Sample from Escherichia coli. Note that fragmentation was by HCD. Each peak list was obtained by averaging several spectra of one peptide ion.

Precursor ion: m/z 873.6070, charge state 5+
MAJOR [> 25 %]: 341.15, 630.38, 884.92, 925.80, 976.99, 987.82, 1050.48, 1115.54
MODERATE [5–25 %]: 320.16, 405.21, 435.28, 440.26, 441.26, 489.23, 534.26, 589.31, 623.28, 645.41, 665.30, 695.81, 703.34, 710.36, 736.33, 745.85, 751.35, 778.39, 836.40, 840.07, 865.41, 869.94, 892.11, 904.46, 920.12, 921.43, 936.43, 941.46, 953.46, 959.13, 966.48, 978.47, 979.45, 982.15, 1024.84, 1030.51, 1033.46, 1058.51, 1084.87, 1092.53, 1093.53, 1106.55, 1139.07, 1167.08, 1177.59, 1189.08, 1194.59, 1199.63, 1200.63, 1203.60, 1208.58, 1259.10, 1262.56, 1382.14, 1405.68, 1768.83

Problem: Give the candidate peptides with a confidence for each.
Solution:
- KMYAEQGGANPDQVLNMTWNYAIPHEPKSEEVAMESNGK: 99%

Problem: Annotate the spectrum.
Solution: 341.15 -> internal PDQ; 405.21 -> y4; 534.26 -> y5; 589.31 -> internal PHEPK; 665.30 -> y6; 695.81 -> b13^2; 703.34 -> y13^2; 736.33 -> y7; 751.35 -> b6; 836.40 -> y15^2; 884.92 -> y16^2; 921.43 -> y24^3; 936.43 -> b9; 941.46 -> y17^2; 959.13 -> y25^3; 976.99 -> y18^2; 1033.46 -> b10-NH3; 1050.48 -> b10; 1058.51 -> y19^2; 1115.54 -> y20^2; 1208.58 -> y21^2; 1259.10 -> y22^2; 1262.56 -> b12; 1405.68 -> y13; 1768.83 -> y16